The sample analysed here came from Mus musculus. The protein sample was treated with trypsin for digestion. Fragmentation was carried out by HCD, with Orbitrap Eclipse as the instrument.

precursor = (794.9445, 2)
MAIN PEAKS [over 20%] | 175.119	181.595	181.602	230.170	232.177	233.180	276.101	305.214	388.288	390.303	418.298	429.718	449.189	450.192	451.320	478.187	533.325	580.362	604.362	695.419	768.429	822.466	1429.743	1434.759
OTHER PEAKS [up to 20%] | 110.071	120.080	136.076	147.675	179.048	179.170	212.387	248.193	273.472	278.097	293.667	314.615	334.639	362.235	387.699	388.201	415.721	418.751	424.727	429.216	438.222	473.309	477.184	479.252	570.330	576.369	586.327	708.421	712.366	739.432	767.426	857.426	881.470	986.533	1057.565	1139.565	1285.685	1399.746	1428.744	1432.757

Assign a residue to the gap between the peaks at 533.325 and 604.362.
The spacing comes out at 71.037. That corresponds to alanine (A), residue mass 71.037.

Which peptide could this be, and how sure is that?
(+304.21)-LDAYNQEK(+304.21)
Estimated confidence: firm, 99%
Not ruled out: none close

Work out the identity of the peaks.
- 451.320: y1
- 580.362: y2
- 708.421: y3
- 822.466: y4
- 418.298: b1
- 533.325: b2
- 604.362: b3
- 767.426: b4
- 881.470: b5
- 390.303: a1
- 576.369: a3
- 739.432: a4
- 136.076: Imm-Y
- 305.214: intact tag

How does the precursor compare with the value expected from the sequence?
Theoretical m/z 794.9450; mass error -0.6 ppm.